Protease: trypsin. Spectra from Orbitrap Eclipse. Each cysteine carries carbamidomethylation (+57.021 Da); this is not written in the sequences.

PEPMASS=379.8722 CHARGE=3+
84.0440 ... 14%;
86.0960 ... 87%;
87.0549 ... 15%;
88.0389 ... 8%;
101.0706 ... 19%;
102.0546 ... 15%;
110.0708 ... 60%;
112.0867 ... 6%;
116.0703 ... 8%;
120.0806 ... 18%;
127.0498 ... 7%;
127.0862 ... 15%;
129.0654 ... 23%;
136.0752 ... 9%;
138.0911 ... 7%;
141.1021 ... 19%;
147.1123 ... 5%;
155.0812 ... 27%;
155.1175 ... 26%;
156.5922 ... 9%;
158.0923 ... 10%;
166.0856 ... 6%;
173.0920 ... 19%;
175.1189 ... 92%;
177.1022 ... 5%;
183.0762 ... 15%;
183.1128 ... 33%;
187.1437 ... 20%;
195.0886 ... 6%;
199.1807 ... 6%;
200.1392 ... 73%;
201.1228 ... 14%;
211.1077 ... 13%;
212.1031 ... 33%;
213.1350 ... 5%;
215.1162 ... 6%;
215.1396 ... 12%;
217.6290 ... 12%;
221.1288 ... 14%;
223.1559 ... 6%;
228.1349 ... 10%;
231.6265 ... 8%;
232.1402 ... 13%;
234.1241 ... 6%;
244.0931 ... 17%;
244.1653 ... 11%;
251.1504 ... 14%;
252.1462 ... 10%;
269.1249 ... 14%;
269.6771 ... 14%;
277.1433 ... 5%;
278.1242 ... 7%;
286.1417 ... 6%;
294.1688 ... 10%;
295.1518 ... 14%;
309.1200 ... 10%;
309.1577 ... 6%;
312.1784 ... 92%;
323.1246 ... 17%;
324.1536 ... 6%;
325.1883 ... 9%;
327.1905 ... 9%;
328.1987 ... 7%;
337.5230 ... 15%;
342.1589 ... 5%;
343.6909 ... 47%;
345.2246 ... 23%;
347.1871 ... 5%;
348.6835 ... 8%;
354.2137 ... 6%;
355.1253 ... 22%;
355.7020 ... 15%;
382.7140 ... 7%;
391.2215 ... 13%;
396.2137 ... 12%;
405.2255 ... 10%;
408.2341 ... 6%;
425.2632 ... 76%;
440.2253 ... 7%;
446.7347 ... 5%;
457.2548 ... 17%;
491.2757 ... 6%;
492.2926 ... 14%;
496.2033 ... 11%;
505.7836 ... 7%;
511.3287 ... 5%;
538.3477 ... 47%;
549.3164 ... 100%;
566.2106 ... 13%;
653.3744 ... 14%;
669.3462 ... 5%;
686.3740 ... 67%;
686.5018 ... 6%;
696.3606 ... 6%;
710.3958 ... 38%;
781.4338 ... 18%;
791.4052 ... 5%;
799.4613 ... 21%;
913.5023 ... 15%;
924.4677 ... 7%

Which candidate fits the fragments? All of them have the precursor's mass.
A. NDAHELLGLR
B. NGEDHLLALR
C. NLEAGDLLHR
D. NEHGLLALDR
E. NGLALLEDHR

C
A count of matched b and y ions gives 2 for A, 1 for B, 14 for C, 2 for D and 3 for E.

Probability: 99%
Annotated peaks:
mz,ion
312.1784,y2
175.1189,y1
86.0960,immonium L/I
425.2632,y3
200.1392,a2
110.0708,immonium H
538.3477,y4
710.3958,y6
781.4338,y7
244.0931,internal AGD
102.0546,immonium E
355.7020,y6 2+
87.0549,a1
653.3744,y5
84.0440,immonium E-H2O
269.6771,y4 2+
295.1518,y2-NH3
251.1504,internal LH
211.1077,b2-NH3
391.2215,y7 2+
228.1349,b2
158.0923,y1-NH3
294.1688,y2-H2O
327.1905,y5 2+
156.5922,y2 2+
88.0389,immonium D
112.0867,immonium R-NH3
223.1559,internal LH-CO
408.2341,y3-NH3
286.1417,internal GDL
347.1871,y6-NH3 2+
213.1350,y3 2+
446.7347,y8-H2O 2+
Likely interfering peptide: AGPNLHGFIGR/3 at m/z 380.21, with b2 129.0654, y2 232.1402, y3 345.2246, y4 492.2926, y5 549.3164, y6 686.3740, y7 799.4613, y8 913.5023